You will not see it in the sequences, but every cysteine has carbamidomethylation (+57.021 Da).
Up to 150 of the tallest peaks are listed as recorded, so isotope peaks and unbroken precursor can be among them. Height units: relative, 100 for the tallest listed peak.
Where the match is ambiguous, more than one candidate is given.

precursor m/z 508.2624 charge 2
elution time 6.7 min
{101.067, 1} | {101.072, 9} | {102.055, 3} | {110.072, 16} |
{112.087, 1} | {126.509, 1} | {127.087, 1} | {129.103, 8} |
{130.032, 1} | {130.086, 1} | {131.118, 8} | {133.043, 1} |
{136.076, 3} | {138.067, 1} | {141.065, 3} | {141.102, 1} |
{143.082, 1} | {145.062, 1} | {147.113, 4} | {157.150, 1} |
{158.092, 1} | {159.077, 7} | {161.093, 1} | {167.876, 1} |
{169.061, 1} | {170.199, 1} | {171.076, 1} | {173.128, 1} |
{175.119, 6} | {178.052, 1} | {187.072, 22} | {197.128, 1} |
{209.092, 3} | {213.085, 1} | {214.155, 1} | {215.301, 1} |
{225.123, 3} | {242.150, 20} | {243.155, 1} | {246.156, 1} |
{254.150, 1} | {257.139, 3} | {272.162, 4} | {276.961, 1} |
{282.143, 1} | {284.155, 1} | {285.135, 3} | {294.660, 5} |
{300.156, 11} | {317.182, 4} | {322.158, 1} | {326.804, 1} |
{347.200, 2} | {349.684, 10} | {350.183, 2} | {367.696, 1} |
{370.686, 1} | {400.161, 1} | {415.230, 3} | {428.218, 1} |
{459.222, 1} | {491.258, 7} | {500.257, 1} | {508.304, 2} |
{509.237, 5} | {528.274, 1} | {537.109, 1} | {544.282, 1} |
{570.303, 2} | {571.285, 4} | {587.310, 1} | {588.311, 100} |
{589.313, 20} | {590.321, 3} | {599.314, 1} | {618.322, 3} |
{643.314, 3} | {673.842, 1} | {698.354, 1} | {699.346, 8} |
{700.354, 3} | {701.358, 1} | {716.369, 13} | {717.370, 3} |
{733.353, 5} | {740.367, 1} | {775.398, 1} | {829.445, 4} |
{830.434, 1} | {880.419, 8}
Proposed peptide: GEIQPGSTAR (confidence 99%)
Formula: C41H70N14O16 | Error: +0.8 ppm | Backbone bonds with an ion: 6 of 9 | Protein: Cilia- and flagella-associated protein 65 (CFAP65, Q6ZU64) | Position in protein: 1360-1369 | Observed mass: 1014.510 Da | Residues the ladder does not order: G1-E2, G6-T8
Assignments:
m/z 175.119: y1
m/z 246.156: y2
m/z 491.258: y5
m/z 588.311: y6
m/z 294.660: y6++
m/z 716.369: y7
m/z 829.445: y8
m/z 415.230: y8++
m/z 187.072: b2
m/z 300.156: b3
m/z 428.218: b4
m/z 158.092: y1-NH3
m/z 570.303: y6-H2O
m/z 571.285: y6-NH3
m/z 698.354: y7-H2O
m/z 699.346: y7-NH3
m/z 349.684: y7-H2O++
m/z 169.061: b2-H2O
m/z 282.143: b3-H2O
m/z 159.077: a2
m/z 272.162: a3
m/z 145.062: int GS
m/z 214.155: int IQ-CO
m/z 242.150: int IQ
m/z 101.072: imm. Q
m/z 102.055: imm. E
m/z 112.087: imm. R-NH3
m/z 243.155: int IQ isotope
m/z 350.183: y7-H2O++ isotope
m/z 589.313: y6 isotope
m/z 590.321: y6 2nd isotope
m/z 700.354: y7-NH3 isotope
m/z 701.358: y7-NH3 2nd isotope
m/z 717.370: y7 isotope

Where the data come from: The biological material was derived from Homo sapiens. Proteins were proteolysed with trypsin. Fragment ions were generated by HCD.